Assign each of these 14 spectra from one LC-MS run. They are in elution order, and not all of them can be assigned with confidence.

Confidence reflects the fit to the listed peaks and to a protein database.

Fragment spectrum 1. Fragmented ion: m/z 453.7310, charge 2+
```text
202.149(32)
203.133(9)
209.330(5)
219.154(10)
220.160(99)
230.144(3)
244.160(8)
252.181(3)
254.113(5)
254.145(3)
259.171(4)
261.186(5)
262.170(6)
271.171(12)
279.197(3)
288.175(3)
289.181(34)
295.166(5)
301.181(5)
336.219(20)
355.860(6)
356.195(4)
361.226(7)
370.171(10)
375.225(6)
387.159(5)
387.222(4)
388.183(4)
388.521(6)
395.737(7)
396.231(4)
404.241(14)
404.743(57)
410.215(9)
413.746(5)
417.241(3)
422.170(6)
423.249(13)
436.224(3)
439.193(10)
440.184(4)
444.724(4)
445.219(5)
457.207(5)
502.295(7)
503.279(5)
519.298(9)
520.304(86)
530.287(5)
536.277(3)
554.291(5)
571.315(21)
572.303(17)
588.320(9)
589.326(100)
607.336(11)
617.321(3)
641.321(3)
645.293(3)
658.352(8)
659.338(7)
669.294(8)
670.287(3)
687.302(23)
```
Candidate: SK(+4)S(ph)PSGQK(+4) [0.99]
Species: Homo sapiens; Residues whose order the peaks leave open: Q7-K8
Interpreted peaks: 279.197 [y2] | 336.219 [y3] | 423.249 [y4] | 520.304 [y5] | 687.302 [y6] | 410.215 [y7 2+] | 220.160 [b2] | 387.159 [b3] | 261.186 [y2-H2O] | 262.170 [y2-NH3] | 502.295 [y5-H2O] | 503.279 [y5-NH3] | 589.326 [y6-H3PO4] | 669.294 [y6-H2O] | 295.166 [y6-H3PO4 2+] | 361.226 [y7-H3PO4 2+] | 202.149 [b2-H2O] | 203.133 [b2-NH3] | 289.181 [b3-H3PO4] | 530.287 [b6-H3PO4] | 658.352 [b7-H3PO4] | 404.743 [p-H3PO4 2+] | 444.724 [p-H2O 2+] | 445.219 [p-NH3 2+] | 370.171 [internal PSGQ]

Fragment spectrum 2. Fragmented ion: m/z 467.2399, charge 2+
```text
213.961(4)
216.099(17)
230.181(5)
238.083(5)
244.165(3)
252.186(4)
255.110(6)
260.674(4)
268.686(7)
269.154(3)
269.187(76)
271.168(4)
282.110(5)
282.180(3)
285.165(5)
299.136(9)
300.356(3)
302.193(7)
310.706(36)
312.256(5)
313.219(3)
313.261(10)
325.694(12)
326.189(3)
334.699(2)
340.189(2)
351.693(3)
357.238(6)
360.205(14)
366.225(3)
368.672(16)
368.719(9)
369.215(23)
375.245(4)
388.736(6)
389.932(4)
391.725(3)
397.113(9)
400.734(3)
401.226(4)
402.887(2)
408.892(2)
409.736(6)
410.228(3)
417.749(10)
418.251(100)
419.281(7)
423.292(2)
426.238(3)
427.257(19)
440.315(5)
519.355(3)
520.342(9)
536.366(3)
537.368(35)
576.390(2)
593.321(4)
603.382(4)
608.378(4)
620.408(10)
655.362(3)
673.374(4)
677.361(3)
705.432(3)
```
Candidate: SQT(ph)PPR(+6)R(+6) [0.95]
Species: Homo sapiens; Residues whose order the peaks leave open: S1-Q2, P5-R7
Interpreted peaks: 440.315 [y3] | 537.368 [y4] | 269.187 [y4 2+] | 216.099 [b2] | 397.113 [b3] | 423.292 [y3-NH3] | 519.355 [y4-H2O] | 520.342 [y4-NH3] | 260.674 [y4-NH3 2+] | 620.408 [y5-H3PO4] | 310.706 [y5-H3PO4 2+] | 299.136 [b3-H3PO4] | 655.362 [b6-H3PO4] | 418.251 [p-H3PO4 2+] | 357.238 [internal PPR(+6)]

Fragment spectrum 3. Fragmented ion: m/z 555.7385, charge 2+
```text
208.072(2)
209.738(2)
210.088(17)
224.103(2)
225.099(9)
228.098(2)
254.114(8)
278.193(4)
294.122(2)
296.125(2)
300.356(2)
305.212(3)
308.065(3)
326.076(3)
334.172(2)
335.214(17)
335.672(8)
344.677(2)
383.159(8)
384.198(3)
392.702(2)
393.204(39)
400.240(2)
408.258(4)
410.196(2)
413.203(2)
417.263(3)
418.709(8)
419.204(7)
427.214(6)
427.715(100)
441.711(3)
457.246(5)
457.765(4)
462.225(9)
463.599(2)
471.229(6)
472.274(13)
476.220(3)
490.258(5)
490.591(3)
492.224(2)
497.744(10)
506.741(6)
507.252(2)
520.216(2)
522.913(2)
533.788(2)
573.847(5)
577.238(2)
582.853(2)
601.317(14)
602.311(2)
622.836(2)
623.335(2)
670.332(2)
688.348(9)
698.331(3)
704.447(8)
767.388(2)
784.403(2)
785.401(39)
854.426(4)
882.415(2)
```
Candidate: ASS(ph)PSEHGPR(+6) [0.99]
Species: Homo sapiens; Residues whose order the peaks leave open: S2-S3, P9-R10
Interpreted peaks: 278.193 [y2] | 335.214 [y3] | 472.274 [y4] | 601.317 [y5] | 688.348 [y6] | 344.677 [y6 2+] | 785.401 [y7] | 393.204 [y7 2+] | 520.216 [y9 2+] | 326.076 [b3] | 670.332 [y6-H2O] | 335.672 [y6-H2O 2+] | 767.388 [y7-H2O] | 384.198 [y7-H2O 2+] | 854.426 [y8-H3PO4] | 427.715 [y8-H3PO4 2+] | 471.229 [y9-H3PO4 2+] | 228.098 [b3-H3PO4] | 308.065 [b3-H2O]

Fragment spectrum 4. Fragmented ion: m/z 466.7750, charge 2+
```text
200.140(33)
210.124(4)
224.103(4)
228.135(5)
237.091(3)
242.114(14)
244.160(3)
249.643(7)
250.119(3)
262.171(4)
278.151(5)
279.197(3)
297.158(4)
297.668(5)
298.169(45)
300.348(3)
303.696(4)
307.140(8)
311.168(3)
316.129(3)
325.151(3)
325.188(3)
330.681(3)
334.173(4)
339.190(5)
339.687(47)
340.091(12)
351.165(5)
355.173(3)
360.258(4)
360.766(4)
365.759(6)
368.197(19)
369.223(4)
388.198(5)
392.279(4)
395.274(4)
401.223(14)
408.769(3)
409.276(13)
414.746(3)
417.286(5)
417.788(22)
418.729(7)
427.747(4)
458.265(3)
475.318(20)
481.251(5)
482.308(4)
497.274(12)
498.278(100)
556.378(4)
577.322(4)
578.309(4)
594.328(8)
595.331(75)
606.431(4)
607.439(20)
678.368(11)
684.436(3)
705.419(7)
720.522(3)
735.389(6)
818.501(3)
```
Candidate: NLK(+4)T(ph)LQK(+4) [0.70] / NIK(+4)T(ph)LQK(+4) [0.30]
Interpreted peaks, taking the likeliest candidate: 279.197 [y2] | 392.279 [y3] | 705.419 [y5] | 818.501 [y6] | 228.135 [b2] | 360.258 [b3] | 262.171 [y2-NH3] | 475.318 [y4-H3PO4] | 278.151 [y4-H2O 2+] | 607.439 [y5-H3PO4] | 720.522 [y6-H3PO4] | 360.766 [y6-H3PO4 2+] | 210.124 [b2-H2O] | 556.378 [b5-H3PO4] | 684.436 [b6-H3PO4] | 200.140 [a2] | 417.788 [p-H3PO4 2+] | 458.265 [p-NH3 2+]

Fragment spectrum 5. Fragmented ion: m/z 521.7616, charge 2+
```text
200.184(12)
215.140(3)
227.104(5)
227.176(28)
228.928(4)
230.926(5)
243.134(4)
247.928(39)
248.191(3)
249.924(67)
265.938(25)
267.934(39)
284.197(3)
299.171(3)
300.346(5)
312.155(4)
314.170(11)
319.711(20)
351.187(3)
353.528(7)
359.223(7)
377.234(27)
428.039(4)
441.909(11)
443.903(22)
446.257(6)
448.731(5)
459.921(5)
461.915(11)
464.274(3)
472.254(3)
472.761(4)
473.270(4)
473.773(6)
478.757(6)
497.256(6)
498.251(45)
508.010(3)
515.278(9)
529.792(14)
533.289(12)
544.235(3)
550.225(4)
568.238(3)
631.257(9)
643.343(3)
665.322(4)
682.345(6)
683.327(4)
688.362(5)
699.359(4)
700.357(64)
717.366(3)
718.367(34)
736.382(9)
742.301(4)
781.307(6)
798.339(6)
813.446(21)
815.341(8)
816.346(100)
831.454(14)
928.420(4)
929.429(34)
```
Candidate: ILGQSS(ph)PEK(+4) [0.95]
Species: Homo sapiens; Residues whose order the peaks leave open: Q4-S5, P7-K9
Interpreted peaks: 377.234 [y3] | 544.235 [y4] | 816.346 [y7] | 929.429 [y8] | 227.176 [b2] | 284.197 [b3] | 359.223 [y3-H2O] | 446.257 [y4-H3PO4] | 533.289 [y5-H3PO4] | 742.301 [y6-NH3] | 718.367 [y7-H3PO4] | 798.339 [y7-H2O] | 831.454 [y8-H3PO4] | 299.171 [internal LGQ]

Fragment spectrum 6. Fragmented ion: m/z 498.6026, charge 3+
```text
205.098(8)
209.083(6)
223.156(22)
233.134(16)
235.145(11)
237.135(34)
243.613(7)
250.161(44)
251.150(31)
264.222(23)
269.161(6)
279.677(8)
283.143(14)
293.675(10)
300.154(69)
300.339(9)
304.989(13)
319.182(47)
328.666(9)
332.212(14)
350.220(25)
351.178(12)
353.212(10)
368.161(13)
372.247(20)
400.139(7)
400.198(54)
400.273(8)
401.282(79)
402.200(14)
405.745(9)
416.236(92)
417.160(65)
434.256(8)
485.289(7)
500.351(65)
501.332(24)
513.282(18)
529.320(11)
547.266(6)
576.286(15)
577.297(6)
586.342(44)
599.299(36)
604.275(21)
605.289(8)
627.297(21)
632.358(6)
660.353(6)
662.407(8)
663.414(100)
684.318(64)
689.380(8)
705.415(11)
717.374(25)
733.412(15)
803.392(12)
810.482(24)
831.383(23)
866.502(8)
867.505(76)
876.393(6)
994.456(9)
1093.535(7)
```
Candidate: SR(+6)S(ph)PLGFYVHLK(+4) [0.99]
Species: Homo sapiens; Residues whose order the peaks leave open: S1-R2, P4-L5, L11-K12
Interpreted peaks: 264.222 [y2] | 401.282 [y3] | 500.351 [y4] | 663.414 [y5] | 332.212 [y5 2+] | 810.482 [y6] | 405.745 [y6 2+] | 867.505 [y7] | 434.256 [y7 2+] | 250.161 [b2] | 417.160 [b3] | 209.083 [b3 2+] | 627.297 [b5] | 684.318 [b6] | 831.383 [b7] | 994.456 [b8] | 547.266 [b9 2+] | 233.134 [b2-NH3] | 319.182 [b3-H3PO4] | 416.236 [b4-H3PO4] | 529.320 [b5-H3PO4] | 586.342 [b6-H3PO4] | 293.675 [b6-H3PO4 2+] | 733.412 [b7-H3PO4] | 599.299 [a5] | 803.392 [a7] | 205.098 [internal GF] | 223.156 [internal HL-CO] | 237.135 [internal VH] | 251.150 [internal HL] | 350.220 [internal VHL] | 368.161 [internal GFY] | 400.198 [internal YVH] | 513.282 [internal YVHL]

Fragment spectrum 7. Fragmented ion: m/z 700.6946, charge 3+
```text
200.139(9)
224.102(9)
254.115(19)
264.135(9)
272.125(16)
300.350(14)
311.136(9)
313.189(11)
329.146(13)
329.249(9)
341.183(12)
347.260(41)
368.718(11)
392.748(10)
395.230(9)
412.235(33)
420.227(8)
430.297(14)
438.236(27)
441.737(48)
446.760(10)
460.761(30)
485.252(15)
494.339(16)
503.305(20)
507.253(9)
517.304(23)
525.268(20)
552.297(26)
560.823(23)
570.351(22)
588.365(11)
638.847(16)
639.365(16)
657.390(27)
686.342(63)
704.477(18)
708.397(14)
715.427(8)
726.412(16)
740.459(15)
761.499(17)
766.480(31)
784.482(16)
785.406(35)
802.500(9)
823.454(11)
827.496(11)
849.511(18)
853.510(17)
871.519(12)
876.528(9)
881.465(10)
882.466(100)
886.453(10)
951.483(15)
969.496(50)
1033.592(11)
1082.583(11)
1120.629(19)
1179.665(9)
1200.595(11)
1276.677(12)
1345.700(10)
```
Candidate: SPSGPVK(+4)S(ph)PPLSPVGTT(ph)PVK(+4) [0.90]
Species: Homo sapiens; Residues whose order the peaks leave open: S1-S3, P5-V6, G15-T17, P18-K20
Interpreted peaks: 347.260 [y3] | 686.342 [y6] | 785.406 [y7] | 882.466 [y8] | 441.737 [y8 2+] | 969.496 [y9] | 485.252 [y9 2+] | 1082.583 [y10] | 1276.677 [y12] | 638.847 [y12 2+] | 272.125 [b3] | 329.146 [b4] | 525.268 [b6] | 657.390 [b7] | 329.249 [y3-H2O] | 430.297 [y4-H3PO4] | 588.365 [y6-H3PO4] | 784.482 [y8-H3PO4] | 392.748 [y8-H3PO4 2+] | 871.519 [y9-H3PO4] | 951.483 [y9-H2O] | 1345.700 [y13-H3PO4] | 254.115 [b3-H2O] | 311.136 [b4-H2O] | 507.253 [b6-H2O] | 726.412 [b8-H3PO4] | 823.454 [b9-H3PO4] | 412.235 [b9-H3PO4 2+] | 460.761 [b10-H3PO4 2+] | 1033.592 [b11-H3PO4] | 517.304 [b11-H3PO4 2+] | 1120.629 [b12-H3PO4] | 1200.595 [b12-H2O] | 560.823 [b12-H3PO4 2+] | 341.183 [internal SGPV] | 395.230 [internal PPLS] | 438.236 [internal PSGPV]

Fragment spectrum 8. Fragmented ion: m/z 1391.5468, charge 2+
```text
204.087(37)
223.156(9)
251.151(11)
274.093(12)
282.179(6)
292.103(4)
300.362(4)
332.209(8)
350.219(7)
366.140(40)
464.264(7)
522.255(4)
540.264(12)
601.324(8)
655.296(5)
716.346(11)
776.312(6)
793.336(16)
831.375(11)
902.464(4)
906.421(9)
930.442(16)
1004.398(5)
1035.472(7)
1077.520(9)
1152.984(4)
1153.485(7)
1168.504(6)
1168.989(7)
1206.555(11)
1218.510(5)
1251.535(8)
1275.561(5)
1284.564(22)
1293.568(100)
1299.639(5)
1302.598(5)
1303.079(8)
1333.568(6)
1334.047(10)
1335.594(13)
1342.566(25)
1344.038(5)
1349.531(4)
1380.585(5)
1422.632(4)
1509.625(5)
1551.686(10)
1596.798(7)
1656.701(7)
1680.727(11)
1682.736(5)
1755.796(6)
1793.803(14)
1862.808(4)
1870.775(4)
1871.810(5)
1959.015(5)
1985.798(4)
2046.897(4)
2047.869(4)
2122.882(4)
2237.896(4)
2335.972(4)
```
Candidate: HIVNHDDVFEESEELS(ph)S(ph)DEEMK(+4) [0.99]
Species: Homo sapiens; Residues whose order the peaks leave open: H1-I2, M21-K22
Interpreted peaks: 282.179 [y2] | 540.264 [y4] | 655.296 [y5] | 251.151 [b2] | 350.219 [b3] | 464.264 [b4] | 601.324 [b5] | 716.346 [b6] | 831.375 [b7] | 930.442 [b8] | 1077.520 [b9] | 1206.555 [b10] | 1335.594 [b11] | 1422.632 [b12] | 1551.686 [b13] | 1680.727 [b14] | 1793.803 [b15] | 522.255 [y4-H2O] | 1004.398 [y8-H3PO4] | 1349.531 [y11-H3PO4] | 332.209 [b3-H2O] | 1862.808 [b16-H3PO4] | 223.156 [a2] | 1342.566 [p-H3PO4 2+]

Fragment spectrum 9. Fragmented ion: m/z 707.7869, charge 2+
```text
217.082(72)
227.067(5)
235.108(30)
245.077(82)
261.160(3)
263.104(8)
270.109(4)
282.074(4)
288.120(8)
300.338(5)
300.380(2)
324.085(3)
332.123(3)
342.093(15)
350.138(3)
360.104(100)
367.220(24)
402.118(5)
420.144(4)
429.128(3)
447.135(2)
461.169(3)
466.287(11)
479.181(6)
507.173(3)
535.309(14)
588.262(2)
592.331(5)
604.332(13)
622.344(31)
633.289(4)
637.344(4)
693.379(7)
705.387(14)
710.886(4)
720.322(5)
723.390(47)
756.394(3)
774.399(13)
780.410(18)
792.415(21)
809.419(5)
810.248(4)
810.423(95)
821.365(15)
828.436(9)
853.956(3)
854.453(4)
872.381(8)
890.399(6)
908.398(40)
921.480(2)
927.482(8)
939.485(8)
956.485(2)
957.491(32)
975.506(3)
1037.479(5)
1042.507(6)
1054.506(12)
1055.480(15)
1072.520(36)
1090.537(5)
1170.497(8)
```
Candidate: DEDFSTSS(ph)VWR(+6) [0.98]
Species: Homo sapiens; Residues whose order the peaks leave open: D1-E2, W10-R11
Interpreted peaks: 367.220 [y2] | 466.287 [y3] | 633.289 [y4] | 720.322 [y5] | 821.365 [y6] | 908.398 [y7] | 1170.497 [y9] | 245.077 [b2] | 360.104 [b3] | 507.173 [b4] | 535.309 [y4-H3PO4] | 622.344 [y5-H3PO4] | 723.390 [y6-H3PO4] | 810.423 [y7-H3PO4] | 957.491 [y8-H3PO4] | 1072.520 [y9-H3PO4] | 227.067 [b2-H2O] | 342.093 [b3-H2O] | 217.082 [a2] | 479.181 [a4] | 235.108 [internal FS] | 263.104 [internal DF] | 332.123 [internal DFS-H2O] | 350.138 [internal DFS]

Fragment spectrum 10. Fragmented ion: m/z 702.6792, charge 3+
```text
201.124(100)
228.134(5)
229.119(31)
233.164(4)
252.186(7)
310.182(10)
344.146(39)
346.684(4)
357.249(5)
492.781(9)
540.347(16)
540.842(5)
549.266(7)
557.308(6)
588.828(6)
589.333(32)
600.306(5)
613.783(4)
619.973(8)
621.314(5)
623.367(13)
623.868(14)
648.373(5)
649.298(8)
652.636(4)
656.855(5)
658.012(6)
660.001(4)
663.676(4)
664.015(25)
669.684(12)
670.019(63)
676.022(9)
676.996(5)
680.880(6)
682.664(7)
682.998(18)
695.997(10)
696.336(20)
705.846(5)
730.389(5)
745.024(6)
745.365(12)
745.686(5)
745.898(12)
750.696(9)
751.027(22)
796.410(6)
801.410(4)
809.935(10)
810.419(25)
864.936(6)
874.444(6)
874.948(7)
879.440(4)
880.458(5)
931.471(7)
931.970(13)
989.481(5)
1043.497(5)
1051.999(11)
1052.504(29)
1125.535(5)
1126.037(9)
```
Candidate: S(ph)R(+6)SLR(+6)EFEEALFC(cam)HTK(+4) [0.45] / SR(+6)S(ph)LR(+6)EFEEALFC(cam)HTK(+4) [0.40]
Species: Homo sapiens
Interpreted peaks, taking the likeliest candidate: 252.186 [y2] | 549.266 [y4] | 696.336 [y5] | 880.458 [y7] | 346.684 [b5 2+] | 613.783 [b9 2+] | 649.298 [b10 2+] | 705.846 [b11 2+] | 600.306 [b10-H3PO4 2+] | 656.855 [b11-H3PO4 2+] | 730.389 [b12-H3PO4 2+] | 810.419 [b13-H3PO4 2+] | 670.019 [p-H3PO4 3+]

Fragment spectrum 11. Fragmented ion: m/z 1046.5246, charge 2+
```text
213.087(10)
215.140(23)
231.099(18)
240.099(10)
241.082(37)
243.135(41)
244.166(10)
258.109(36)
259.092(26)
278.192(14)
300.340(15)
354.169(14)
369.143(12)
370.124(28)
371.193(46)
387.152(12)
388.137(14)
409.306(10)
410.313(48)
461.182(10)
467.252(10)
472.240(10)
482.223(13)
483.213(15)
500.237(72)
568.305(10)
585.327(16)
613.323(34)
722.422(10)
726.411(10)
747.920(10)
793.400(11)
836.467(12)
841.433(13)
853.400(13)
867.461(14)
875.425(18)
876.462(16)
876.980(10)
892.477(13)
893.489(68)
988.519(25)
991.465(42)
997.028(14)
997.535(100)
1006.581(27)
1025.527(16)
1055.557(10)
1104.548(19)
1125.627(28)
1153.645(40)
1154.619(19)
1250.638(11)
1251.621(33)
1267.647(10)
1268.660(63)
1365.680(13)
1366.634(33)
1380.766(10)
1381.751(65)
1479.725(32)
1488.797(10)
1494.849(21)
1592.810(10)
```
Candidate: LEQEILDFIGNNES(ph)PR(+6)K(+4) [0.99]
Species: Homo sapiens; Residues whose order the peaks leave open: L1-E2, G10-S14, P15-K17
Interpreted peaks: 410.313 [y3] | 991.465 [y8] | 1104.548 [y9] | 1251.621 [y10] | 1366.634 [y11] | 1479.725 [y12] | 1592.810 [y13] | 243.135 [b2] | 371.193 [b3] | 500.237 [b4] | 613.323 [b5] | 726.411 [b6] | 841.433 [b7] | 722.422 [y6-H3PO4] | 836.467 [y7-H3PO4] | 893.489 [y8-H3PO4] | 1006.581 [y9-H3PO4] | 1153.645 [y10-H3PO4] | 1268.660 [y11-H3PO4] | 1381.751 [y12-H3PO4] | 1494.849 [y13-H3PO4] | 747.920 [y13-H3PO4 2+] | 354.169 [b3-NH3] | 482.223 [b4-H2O] | 483.213 [b4-NH3] | 215.140 [a2] | 472.240 [a4] | 585.327 [a5] | 997.535 [p-H3PO4 2+] | 240.099 [internal EQ-H2O] | 258.109 [internal EQ] | 369.143 [internal EQE-H2O] | 387.152 [internal EQE]

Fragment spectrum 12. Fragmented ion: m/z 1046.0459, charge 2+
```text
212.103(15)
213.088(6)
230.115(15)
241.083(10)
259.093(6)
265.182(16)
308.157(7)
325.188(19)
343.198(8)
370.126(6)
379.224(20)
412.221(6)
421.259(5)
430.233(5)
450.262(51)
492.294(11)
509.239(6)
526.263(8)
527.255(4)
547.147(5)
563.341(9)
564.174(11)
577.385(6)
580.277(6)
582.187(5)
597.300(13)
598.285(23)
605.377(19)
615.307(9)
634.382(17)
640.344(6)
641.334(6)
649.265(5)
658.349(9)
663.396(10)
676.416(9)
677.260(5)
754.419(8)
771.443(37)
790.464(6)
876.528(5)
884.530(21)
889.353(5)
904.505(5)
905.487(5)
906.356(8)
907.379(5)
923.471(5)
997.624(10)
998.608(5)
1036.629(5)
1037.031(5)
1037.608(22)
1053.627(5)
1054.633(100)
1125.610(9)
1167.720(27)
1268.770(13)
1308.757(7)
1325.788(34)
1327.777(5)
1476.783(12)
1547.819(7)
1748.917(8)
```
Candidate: unidentified

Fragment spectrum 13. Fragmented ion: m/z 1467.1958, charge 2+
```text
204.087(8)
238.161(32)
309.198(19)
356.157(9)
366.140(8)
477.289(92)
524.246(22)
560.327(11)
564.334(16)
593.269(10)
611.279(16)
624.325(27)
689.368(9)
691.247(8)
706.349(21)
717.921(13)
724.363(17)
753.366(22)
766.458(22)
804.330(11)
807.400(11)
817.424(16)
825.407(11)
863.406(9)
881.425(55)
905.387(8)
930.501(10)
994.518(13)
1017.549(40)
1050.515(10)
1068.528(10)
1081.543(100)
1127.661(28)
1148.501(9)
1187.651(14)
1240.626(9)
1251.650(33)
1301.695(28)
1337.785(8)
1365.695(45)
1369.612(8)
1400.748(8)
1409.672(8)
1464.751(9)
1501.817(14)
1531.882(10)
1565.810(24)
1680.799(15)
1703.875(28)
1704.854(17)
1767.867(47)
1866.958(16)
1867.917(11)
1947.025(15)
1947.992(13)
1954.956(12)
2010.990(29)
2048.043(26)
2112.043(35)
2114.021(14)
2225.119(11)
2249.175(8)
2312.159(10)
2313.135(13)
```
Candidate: ATNS(ph)PASITGSVSDTVNGISIQEM(ox)PAAGR(+6) [0.90] / AT(ph)NSPASITGSVSDTVNGISIQEM(ox)PAAGR(+6) [0.10]
Species: Homo sapiens; Residues whose order the peaks leave open: A1-S4, P5-A6, G10-V12, S13-D14, G18-I19, P25-A26, G28-R29
Interpreted peaks, taking the likeliest candidate: 238.161 [y2] | 309.198 [y3] | 477.289 [y5] | 624.325 [y6] | 753.366 [y7] | 881.425 [y8] | 994.518 [y9] | 1081.543 [y10] | 1251.650 [y12] | 1365.695 [y13] | 1464.751 [y14] | 1565.810 [y15] | 1767.867 [y17] | 2010.990 [y20] | 2112.043 [y21] | 2225.119 [y22] | 2312.159 [y23] | 1240.626 [y25 2+] | 560.327 [y6-CH4SO] | 689.368 [y7-CH4SO] | 817.424 [y8-CH4SO] | 1017.549 [y10-CH4SO] | 1187.651 [y12-CH4SO] | 1301.695 [y13-CH4SO] | 1501.817 [y15-CH4SO] | 1703.875 [y17-CH4SO] | 2048.043 [y21-CH4SO] | 356.157 [b4-H3PO4] | 524.246 [b6-H3PO4] | 611.279 [b7-H3PO4] | 691.247 [b7-H2O] | 724.363 [b8-H3PO4] | 804.330 [b8-H2O] | 825.407 [b9-H3PO4] | 905.387 [b9-H2O] | 1068.528 [b12-H3PO4] | 1148.501 [b12-H2O]

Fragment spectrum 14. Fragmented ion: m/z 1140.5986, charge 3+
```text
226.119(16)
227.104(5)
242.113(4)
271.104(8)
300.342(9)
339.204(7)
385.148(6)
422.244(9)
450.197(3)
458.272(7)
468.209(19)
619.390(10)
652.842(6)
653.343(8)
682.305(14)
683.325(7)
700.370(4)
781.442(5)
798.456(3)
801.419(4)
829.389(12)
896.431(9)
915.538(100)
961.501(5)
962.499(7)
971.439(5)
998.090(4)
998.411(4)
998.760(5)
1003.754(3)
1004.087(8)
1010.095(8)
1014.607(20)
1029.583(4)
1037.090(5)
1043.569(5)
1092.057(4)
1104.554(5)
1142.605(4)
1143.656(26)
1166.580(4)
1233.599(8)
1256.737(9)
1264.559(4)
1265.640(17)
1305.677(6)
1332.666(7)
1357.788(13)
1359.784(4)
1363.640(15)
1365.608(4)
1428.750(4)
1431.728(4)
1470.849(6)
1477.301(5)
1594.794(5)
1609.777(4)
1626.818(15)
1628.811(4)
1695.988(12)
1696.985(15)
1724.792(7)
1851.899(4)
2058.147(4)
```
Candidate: GPSPEPPPS(ph)PLQVPTYPQLTLEVPQAPEVLR(+6) [0.90]
Species: Homo sapiens; Residues whose order the peaks leave open: G1-S3, P4-E5, P6-Q12, P14-Y16, P17-Q18, P24-A26, P27-R31
Interpreted peaks: 619.390 [y5] | 915.538 [y8] | 458.272 [y8 2+] | 1014.607 [y9] | 1143.656 [y10] | 1256.737 [y11] | 1357.788 [y12] | 1470.849 [y13] | 1695.988 [y15] | 242.113 [b3] | 468.209 [b5] | 1264.559 [b12] | 1363.640 [b13] | 1724.792 [b16] | 450.197 [b5-H2O] | 1166.580 [b12-H3PO4] | 1265.640 [b13-H3PO4] | 1626.818 [b16-H3PO4] | 1851.899 [b18-H3PO4] | 226.119 [internal PQ] | 227.104 [internal PE] | 339.204 [internal PLQ] | 700.370 [internal PTYPQL] | 1696.985 [y15 M+1]

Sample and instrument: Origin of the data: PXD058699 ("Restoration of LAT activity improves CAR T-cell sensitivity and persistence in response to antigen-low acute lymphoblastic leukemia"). Sample from Homo sapiens. Conditions of this sample: strain: Jurkat (CD22BBz CAR clone) co-incubated with NALM6; material: cells; time: 15 min co-incubation; extract: phosphopeptides (TiO2 and Fe-NTA enrichment); fraction: high pH fraction 11. The sample was digested using trypsin. Spectra were acquired by HCD fragmentation; the instrument was Q Exactive HF-X.